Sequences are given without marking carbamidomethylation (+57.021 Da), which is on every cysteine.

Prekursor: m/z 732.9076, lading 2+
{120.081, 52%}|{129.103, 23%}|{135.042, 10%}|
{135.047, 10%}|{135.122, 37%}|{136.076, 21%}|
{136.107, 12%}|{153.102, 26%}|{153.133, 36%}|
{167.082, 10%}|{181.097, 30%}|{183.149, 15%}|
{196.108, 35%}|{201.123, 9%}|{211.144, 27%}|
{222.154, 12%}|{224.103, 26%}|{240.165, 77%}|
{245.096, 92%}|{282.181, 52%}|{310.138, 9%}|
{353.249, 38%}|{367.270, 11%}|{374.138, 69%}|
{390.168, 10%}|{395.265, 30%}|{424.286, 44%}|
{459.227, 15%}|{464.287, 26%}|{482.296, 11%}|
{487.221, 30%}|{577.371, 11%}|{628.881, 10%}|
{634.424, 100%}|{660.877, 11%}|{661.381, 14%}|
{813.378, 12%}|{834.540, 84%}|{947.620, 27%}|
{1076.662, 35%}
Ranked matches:
1. GSPM[+15.9949]EISLPIALSK[+6.0201], high
Monoisotopic mass: 1463.8001 Da
Explained intensity: 76%
Cleavages seen: 9 of 13
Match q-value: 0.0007
Protein: Leukotriene A-4 hydrolase (Lta4h, P24527)
Protein positions: 84-97
Marked peaks:
{120.081, 52%} = ?|{129.103, 23%} = ?|{135.042, 10%} = ?|
{135.047, 10%} = ?|{135.122, 37%} = y1-H2O|{136.076, 21%} = ?|
{136.107, 12%} = y1-NH3|{153.102, 26%} = ?|{153.133, 36%} = y1|
{167.082, 10%} = ?|{181.097, 30%} = ?|{183.149, 15%} = internal-LP-CO|
{196.108, 35%} = ?|{201.123, 9%} = internal-IS|{211.144, 27%} = internal-LP|
{222.154, 12%} = y2-H2O|{224.103, 26%} = b3-H2O|{240.165, 77%} = y2|
{245.096, 92%} = internal-PM[+15.9949]|{282.181, 52%} = internal-PIA|{310.138, 9%} = ?|
{353.249, 38%} = y3|{367.270, 11%} = ?|{374.138, 69%} = internal-PM[+15.9949]E|
{390.168, 10%} = internal-M[+15.9949]EI|{395.265, 30%} = internal-LPIA|{424.286, 44%} = y4|
{459.227, 15%} = ?|{464.287, 26%} = ?|{482.296, 11%} = internal-PIALS|
{487.221, 30%} = internal-PM[+15.9949]EI|{577.371, 11%} = ?|{628.881, 10%} = y12-CH4SO++|
{634.424, 100%} = y6|{660.877, 11%} = y12++|{661.381, 14%} = y12++ isotope|
{813.378, 12%} = b8-H2O|{834.540, 84%} = y8|{947.620, 27%} = y9|
{1076.662, 35%} = y10

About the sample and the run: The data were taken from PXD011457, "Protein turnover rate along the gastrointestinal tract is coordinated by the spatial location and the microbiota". This sample is of Mus musculus origin. Conditions of this sample: treatment: germ-free. The protease used was trypsin. Fragmentation was carried out by HCD.